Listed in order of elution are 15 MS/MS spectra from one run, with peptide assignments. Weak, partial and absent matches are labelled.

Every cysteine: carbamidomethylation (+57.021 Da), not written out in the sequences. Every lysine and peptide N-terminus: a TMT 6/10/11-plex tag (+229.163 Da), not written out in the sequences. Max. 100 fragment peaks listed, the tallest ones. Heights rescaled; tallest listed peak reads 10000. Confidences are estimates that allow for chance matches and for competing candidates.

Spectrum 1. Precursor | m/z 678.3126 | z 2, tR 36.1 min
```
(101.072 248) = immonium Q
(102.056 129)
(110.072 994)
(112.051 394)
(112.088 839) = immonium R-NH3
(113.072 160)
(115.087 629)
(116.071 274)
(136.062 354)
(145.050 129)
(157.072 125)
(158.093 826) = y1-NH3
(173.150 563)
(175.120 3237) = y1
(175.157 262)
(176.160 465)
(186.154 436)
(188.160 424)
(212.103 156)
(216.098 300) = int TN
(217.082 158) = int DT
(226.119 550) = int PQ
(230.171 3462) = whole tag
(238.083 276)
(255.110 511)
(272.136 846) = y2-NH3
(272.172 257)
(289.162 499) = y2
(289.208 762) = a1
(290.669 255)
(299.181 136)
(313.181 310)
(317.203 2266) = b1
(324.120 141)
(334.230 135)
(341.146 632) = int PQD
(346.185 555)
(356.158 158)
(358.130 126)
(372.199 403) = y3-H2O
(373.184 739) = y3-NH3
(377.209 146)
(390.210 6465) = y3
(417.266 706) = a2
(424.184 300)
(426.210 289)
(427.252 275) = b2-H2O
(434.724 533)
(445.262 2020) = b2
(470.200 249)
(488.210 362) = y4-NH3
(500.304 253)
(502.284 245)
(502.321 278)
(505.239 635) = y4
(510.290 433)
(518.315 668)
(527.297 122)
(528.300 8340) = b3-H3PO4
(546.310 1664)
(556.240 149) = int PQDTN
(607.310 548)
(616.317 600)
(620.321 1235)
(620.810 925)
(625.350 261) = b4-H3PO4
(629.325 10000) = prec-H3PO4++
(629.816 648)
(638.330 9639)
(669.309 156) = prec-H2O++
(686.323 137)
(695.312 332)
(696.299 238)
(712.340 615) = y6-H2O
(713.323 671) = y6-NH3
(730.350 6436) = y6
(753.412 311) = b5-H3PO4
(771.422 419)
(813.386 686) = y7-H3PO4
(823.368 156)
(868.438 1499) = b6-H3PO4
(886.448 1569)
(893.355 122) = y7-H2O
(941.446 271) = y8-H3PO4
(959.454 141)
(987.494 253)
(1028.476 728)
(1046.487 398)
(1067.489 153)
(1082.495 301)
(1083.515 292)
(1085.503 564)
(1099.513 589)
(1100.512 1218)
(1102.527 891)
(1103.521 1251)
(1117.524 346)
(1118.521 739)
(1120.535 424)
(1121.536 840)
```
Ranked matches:
1. SQT(+79.97)PQDTNR, very high

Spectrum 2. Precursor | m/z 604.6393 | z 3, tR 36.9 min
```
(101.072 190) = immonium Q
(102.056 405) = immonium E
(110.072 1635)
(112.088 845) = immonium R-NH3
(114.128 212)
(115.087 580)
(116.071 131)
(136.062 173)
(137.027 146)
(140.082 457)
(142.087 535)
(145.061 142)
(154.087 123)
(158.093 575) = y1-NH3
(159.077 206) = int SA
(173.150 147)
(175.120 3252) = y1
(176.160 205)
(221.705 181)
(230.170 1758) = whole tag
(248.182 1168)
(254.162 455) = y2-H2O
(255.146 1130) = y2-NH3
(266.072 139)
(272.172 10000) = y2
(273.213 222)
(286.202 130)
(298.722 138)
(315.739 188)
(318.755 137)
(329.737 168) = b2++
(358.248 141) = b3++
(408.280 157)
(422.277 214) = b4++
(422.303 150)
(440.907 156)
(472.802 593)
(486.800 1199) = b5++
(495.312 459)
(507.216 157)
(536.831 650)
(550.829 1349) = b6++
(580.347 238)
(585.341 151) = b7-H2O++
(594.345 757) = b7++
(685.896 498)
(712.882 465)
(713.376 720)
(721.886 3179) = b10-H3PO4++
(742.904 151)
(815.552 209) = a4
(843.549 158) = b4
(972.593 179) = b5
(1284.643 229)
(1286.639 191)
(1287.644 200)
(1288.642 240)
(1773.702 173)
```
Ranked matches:
1. KAGQEQSAS(+79.97)DPR, low
2. KAGQEQS(+79.97)ASDPR, low

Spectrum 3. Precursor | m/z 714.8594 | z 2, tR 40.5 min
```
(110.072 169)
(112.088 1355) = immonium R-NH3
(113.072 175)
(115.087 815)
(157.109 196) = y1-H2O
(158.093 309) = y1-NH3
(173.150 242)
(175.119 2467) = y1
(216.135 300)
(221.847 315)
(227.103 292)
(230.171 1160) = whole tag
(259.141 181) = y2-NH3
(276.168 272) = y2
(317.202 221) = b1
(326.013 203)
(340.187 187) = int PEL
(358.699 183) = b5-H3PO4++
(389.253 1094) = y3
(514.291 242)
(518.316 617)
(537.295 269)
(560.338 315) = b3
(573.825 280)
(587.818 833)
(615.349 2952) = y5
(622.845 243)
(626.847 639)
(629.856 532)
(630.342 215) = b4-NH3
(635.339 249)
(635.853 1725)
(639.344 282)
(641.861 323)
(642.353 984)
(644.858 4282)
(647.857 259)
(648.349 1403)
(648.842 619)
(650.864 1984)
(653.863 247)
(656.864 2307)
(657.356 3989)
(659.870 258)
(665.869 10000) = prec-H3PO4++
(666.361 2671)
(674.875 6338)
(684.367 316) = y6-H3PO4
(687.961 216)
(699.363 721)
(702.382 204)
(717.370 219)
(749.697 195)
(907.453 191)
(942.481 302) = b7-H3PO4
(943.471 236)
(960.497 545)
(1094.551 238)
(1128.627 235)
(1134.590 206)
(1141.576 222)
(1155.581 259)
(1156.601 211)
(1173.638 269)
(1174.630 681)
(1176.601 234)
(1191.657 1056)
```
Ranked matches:
1. SSRSS(+79.97)PELTR, moderate
2. SSRS(+79.97)SPELTR, very low

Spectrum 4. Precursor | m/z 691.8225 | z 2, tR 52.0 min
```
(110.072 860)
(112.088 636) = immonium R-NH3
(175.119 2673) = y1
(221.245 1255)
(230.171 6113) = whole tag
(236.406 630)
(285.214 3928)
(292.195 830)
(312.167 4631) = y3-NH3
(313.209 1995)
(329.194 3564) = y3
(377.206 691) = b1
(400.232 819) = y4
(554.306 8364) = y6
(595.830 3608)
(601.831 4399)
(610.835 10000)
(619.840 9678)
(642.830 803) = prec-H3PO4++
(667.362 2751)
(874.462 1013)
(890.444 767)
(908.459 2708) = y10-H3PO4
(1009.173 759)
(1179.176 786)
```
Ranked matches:
1. M(+15.99)PTS(+79.97)SPGAPGR, low
2. M(+15.99)PT(+79.97)SSPGAPGR, very low
3. M(+15.99)PTSS(+79.97)PGAPGR, very low

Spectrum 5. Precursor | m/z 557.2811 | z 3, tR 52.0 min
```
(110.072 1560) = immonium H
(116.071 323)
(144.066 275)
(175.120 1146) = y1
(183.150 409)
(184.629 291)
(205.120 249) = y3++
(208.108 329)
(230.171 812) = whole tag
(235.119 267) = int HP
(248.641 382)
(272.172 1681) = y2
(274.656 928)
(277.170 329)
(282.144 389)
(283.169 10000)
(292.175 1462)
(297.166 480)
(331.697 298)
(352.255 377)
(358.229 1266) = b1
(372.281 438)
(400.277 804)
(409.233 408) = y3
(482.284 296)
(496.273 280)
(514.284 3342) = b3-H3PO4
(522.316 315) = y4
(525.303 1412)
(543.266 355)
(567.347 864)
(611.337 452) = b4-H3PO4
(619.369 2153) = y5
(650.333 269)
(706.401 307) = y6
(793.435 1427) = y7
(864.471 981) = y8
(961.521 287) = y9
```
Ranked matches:
1. QSS(+79.97)PPASSPIHPR, moderate
2. QS(+79.97)SPPASSPIHPR, very low

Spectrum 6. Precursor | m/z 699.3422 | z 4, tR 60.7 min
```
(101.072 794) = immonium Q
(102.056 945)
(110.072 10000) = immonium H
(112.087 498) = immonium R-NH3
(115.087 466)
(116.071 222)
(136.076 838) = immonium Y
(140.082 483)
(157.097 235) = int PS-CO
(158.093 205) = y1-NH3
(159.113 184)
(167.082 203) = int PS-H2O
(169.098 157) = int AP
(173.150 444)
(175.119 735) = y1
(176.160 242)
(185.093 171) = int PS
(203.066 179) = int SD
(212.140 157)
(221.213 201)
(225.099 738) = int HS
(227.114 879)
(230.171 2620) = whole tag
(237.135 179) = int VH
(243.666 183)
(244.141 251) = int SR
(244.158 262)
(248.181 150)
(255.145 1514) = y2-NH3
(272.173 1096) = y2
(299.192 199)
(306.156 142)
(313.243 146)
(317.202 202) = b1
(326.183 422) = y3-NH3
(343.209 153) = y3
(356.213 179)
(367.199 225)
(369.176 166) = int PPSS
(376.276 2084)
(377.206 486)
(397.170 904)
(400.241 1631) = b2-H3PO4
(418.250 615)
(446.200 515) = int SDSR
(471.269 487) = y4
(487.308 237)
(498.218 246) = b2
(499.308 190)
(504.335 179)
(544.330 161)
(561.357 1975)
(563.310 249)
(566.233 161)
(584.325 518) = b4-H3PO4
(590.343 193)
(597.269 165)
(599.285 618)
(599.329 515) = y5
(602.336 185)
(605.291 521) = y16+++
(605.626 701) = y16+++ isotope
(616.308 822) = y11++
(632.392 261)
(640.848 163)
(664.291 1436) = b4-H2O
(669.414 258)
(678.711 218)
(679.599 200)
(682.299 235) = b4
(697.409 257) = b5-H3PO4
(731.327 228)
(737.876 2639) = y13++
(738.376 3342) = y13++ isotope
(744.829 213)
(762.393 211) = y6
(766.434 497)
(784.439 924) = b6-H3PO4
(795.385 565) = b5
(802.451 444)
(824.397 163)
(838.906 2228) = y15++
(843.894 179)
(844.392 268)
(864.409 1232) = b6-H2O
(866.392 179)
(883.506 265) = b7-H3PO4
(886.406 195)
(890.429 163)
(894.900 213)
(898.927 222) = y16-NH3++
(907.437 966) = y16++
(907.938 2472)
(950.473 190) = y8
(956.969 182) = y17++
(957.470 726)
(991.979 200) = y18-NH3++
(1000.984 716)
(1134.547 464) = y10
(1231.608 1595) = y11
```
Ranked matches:
1. ST(+79.97)PSLSVHSDSRPPSSTYQQAPR, low
2. S(+79.97)TPSLSVHSDSRPPSSTYQQAPR, very low
3. STPS(+79.97)LSVHSDSRPPSSTYQQAPR, very low

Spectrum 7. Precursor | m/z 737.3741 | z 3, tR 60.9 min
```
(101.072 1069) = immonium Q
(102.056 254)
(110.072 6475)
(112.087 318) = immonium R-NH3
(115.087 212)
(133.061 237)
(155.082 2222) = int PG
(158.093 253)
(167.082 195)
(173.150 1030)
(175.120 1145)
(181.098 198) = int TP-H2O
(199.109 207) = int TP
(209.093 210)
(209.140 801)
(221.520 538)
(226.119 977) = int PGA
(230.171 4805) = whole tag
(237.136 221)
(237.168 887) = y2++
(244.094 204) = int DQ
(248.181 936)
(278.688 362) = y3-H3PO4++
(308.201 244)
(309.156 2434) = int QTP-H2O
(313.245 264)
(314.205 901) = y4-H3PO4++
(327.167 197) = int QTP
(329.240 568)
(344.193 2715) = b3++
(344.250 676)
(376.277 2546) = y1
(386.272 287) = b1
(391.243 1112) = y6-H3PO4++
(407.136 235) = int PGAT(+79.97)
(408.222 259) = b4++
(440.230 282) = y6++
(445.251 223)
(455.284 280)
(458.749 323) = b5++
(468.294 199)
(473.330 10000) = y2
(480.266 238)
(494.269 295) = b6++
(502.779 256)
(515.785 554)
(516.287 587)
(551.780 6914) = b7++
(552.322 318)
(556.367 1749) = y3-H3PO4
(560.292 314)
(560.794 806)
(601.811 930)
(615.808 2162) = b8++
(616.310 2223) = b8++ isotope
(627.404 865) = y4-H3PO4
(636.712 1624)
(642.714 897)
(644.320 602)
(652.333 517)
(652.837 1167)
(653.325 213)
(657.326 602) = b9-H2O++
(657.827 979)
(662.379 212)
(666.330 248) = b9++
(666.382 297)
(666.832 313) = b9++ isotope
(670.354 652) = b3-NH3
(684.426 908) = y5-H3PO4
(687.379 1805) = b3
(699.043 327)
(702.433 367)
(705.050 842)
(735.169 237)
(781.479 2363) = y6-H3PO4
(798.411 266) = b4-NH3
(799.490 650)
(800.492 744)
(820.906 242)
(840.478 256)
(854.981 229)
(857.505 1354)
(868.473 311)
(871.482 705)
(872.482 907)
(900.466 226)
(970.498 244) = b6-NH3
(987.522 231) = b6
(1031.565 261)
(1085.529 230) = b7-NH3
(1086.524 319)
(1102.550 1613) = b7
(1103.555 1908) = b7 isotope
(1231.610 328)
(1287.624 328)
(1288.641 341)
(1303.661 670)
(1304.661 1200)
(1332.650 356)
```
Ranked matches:
1. RWDQTADQTPGAT(+79.97)PK, very high

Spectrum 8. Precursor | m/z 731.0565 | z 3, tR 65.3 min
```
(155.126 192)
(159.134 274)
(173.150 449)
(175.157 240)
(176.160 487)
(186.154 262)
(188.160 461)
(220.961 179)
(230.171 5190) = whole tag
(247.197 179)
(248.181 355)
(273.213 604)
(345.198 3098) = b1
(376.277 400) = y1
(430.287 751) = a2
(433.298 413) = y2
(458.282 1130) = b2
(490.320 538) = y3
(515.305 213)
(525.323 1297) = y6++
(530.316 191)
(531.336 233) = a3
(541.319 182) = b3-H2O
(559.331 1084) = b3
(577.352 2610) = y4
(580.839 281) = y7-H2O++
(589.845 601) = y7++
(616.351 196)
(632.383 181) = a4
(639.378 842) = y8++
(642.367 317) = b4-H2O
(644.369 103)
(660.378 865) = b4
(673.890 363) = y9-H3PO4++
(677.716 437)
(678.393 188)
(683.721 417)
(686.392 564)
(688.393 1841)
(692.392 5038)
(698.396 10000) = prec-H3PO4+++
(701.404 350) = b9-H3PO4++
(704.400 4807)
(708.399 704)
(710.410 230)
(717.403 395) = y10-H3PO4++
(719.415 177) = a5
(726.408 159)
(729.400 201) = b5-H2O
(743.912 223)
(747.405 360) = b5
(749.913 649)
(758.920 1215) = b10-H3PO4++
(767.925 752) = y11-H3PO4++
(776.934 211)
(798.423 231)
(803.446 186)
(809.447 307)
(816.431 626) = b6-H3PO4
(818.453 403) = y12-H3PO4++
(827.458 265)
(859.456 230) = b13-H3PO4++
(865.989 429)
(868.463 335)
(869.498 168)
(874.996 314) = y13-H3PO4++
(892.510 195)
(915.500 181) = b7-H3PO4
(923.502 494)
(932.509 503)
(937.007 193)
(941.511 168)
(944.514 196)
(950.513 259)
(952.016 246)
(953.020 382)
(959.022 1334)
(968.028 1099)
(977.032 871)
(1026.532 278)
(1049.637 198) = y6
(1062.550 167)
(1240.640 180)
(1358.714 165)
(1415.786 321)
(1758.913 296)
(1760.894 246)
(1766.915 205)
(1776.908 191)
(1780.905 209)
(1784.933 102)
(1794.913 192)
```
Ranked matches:
1. DLTTSS(+79.97)VEKDSGGK, very high

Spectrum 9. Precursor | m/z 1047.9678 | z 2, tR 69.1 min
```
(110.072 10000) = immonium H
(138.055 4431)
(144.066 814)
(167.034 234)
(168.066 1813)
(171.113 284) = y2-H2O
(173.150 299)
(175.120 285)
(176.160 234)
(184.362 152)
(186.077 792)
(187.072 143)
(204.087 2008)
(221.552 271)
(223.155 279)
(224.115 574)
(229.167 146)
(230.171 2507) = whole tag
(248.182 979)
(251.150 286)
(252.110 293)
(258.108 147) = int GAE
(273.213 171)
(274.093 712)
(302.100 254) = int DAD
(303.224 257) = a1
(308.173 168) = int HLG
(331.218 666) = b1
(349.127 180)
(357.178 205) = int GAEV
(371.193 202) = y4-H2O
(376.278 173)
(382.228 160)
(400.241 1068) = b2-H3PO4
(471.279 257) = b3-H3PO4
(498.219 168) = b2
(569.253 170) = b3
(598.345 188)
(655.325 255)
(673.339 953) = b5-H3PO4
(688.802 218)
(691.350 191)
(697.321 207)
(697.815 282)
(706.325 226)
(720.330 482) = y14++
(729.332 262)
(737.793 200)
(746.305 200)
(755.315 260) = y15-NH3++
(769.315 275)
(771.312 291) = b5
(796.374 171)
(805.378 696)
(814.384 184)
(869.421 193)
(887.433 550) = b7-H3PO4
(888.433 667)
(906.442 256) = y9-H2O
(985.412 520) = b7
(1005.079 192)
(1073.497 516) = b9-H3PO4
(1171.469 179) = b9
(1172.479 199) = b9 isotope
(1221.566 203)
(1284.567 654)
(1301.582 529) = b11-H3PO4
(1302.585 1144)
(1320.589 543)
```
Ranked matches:
1. TS(+79.97)ASDVDADNNHLGAEVA, high

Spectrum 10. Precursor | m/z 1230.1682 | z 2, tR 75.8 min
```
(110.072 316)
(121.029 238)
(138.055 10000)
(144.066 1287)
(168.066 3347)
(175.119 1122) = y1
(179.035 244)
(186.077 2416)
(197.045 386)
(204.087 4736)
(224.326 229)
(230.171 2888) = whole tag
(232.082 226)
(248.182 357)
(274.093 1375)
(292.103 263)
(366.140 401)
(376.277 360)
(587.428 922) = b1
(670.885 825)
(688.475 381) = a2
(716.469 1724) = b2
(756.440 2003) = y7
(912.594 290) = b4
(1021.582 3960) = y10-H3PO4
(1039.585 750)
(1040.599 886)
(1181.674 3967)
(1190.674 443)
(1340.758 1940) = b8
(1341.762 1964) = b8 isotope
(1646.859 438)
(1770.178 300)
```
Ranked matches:
1. KEPVANQDPVS(+79.97)PSLVQGR, high

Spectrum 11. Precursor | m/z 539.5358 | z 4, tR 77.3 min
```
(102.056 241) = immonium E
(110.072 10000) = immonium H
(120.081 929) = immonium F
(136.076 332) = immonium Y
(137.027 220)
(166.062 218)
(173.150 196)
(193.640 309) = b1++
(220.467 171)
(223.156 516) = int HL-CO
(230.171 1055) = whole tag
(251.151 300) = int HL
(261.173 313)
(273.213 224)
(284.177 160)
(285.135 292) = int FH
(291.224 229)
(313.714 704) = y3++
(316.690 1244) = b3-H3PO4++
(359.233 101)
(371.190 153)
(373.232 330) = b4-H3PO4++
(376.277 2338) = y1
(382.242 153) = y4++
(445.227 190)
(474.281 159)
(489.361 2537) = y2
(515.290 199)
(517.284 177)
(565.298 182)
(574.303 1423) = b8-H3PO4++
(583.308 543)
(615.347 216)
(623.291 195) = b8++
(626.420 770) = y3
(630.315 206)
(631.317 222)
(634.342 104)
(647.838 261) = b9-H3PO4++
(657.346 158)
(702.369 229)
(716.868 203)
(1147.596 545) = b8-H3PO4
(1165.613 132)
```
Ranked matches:
1. RYT(+79.97)LTEGDFHHLK, very high

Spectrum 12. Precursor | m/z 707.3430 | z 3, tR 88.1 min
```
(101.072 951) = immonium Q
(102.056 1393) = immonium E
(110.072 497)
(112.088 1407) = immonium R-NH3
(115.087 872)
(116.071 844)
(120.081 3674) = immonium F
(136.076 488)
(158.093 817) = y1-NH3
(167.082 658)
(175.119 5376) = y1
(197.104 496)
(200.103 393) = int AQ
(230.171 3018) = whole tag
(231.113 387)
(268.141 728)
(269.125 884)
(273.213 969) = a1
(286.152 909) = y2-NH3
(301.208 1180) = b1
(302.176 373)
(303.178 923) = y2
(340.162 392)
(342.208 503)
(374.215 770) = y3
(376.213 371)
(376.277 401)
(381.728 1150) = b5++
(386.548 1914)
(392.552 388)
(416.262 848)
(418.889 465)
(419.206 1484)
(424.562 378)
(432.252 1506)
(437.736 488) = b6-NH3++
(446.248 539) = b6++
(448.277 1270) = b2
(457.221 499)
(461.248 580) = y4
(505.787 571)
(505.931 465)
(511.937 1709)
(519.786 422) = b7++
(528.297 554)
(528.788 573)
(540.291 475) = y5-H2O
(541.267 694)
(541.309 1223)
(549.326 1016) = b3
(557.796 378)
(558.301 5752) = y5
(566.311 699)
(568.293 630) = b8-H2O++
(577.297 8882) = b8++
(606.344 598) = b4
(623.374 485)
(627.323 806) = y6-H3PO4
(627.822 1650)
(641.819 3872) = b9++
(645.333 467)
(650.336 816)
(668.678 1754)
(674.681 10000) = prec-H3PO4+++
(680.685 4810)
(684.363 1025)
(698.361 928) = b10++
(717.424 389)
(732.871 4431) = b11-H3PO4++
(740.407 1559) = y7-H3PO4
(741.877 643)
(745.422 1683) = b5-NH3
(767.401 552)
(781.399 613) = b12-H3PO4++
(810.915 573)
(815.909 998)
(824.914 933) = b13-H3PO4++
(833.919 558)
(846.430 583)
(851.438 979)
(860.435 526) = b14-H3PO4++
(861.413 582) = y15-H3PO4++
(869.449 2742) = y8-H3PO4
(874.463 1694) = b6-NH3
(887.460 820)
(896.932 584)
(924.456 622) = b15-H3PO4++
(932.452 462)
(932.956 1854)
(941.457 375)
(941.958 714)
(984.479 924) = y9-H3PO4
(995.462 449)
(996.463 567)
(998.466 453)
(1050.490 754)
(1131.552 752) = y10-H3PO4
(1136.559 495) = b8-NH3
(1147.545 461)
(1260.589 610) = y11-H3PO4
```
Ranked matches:
1. AFTGREFDELS(+79.97)PSAQR, very high

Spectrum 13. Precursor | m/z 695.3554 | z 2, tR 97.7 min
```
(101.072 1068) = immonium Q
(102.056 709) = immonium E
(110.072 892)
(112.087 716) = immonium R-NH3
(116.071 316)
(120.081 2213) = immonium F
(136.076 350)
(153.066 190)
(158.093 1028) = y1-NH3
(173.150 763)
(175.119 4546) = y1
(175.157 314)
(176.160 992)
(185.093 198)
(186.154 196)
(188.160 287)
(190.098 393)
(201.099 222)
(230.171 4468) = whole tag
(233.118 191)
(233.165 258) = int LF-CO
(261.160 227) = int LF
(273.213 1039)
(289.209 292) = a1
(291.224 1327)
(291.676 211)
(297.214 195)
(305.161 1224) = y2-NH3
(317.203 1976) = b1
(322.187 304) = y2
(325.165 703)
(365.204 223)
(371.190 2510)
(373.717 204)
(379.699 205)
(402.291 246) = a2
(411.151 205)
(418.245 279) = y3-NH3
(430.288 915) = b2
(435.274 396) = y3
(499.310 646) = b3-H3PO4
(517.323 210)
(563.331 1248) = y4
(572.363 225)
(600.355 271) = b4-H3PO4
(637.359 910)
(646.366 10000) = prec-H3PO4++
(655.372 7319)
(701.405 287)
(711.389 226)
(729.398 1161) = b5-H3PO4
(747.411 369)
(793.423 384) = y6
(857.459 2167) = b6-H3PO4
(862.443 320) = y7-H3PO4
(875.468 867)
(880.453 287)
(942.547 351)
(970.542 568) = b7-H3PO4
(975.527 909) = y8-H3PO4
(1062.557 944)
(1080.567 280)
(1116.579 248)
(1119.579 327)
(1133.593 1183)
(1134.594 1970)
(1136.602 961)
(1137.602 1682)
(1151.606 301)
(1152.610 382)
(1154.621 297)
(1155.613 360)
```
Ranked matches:
1. SLS(+79.97)TEQLFR, moderate
2. SLST(+79.97)EQLFR, very low

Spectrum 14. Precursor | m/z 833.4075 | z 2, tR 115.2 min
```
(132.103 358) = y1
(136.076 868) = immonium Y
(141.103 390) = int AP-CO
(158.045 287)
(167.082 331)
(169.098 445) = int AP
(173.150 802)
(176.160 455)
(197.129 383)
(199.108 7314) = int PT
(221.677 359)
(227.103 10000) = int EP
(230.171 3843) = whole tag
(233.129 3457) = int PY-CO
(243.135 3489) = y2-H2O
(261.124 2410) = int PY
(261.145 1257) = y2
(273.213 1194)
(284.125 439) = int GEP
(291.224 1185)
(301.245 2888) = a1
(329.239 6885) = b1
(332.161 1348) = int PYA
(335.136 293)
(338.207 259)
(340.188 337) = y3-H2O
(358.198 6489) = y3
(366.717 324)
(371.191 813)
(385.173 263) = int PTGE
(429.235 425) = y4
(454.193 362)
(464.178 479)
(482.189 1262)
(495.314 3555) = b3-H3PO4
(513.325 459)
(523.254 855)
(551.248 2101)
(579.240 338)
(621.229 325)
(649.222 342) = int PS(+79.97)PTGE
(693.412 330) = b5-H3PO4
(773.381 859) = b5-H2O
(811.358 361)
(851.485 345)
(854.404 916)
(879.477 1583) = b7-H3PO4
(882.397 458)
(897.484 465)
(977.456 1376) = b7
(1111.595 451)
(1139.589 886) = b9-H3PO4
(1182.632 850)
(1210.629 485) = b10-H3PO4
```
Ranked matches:
1. VPS(+79.97)PTGEPYAPEL, high
2. VPSPT(+79.97)GEPYAPEL, very low

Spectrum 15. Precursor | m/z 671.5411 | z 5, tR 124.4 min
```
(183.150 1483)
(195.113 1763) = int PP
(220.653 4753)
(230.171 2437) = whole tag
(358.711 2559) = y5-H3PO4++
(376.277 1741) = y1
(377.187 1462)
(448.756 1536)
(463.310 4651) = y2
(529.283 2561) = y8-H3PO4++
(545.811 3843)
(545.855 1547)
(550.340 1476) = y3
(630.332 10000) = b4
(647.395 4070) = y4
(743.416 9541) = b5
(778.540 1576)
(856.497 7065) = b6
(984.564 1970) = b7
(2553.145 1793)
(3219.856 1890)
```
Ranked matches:
1. EAEALLQSM(+15.99)GLTTDSPIVPPPM(+15.99)S(+79.97)PSSK, high

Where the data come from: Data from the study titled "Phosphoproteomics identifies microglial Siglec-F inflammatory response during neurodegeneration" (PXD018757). The sample was prepared from Mus musculus. Urea lysis, trypsin digestion, TMT 6/10-plex labelling, pTyr IP plus IMAC, pSer/pThr motif IP, high-pH fractionation, Fe-NTA; nanoLC-MS/MS on Q Exactive Plus/HF-X Orbitrap, HCD. Sample details: method: TMT labelled, phosphopeptide enrichment, LC-MS/MS. The protease used was trypsin. Fragment ions were generated by HCD.